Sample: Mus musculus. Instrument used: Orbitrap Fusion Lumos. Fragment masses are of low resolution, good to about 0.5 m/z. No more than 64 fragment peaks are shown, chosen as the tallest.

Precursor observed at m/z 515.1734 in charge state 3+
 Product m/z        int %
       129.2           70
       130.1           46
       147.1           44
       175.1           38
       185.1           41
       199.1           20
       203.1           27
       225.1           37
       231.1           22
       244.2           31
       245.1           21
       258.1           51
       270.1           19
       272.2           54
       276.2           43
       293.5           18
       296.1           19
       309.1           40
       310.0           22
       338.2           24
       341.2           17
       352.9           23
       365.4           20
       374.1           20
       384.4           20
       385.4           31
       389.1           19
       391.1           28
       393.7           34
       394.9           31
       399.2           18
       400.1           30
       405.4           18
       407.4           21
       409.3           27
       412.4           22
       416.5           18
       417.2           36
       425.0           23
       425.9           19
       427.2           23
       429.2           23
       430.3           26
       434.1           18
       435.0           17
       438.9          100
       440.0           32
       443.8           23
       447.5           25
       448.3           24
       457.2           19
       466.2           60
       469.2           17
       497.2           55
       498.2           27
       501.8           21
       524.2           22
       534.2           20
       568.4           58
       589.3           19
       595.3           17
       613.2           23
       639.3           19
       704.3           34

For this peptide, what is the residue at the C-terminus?
Lysine (K)

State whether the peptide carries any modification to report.
Yes. Modification list: phosphorylation on S9.

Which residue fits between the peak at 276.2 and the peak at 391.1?
With a residue mass of 115.0, aspartate (D) matches the gap of 114.9.

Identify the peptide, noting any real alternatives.
DDSHSAEDS[+79.9663]EDEK
Certainty: good, 95%

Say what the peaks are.
* 129.2 = y1-H2O
* 147.1 = y1
* 203.1 = a2
* 231.1 = b2
* 276.2 = y2
* 374.1 = y3-NH3
* 391.1 = y3
* 429.2 = b8++
* 466.2 = y7++
* 501.8 = y8++
* 524.2 = b5-H2O
* 589.3 = y5-H3PO4
* 613.2 = b6

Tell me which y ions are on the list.
y1, y2, y3, y7 and y8.

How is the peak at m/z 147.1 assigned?
m/z: 147.1 | Ion: y1 | Description: the last residue (K), charge 1+

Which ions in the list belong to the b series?
b2, b6 and b8.

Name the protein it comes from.
Nuclear ubiquitous casein and cyclin-dependent kinase substrate 1 (Nucks1, Q80XU3), residues 71 to 83.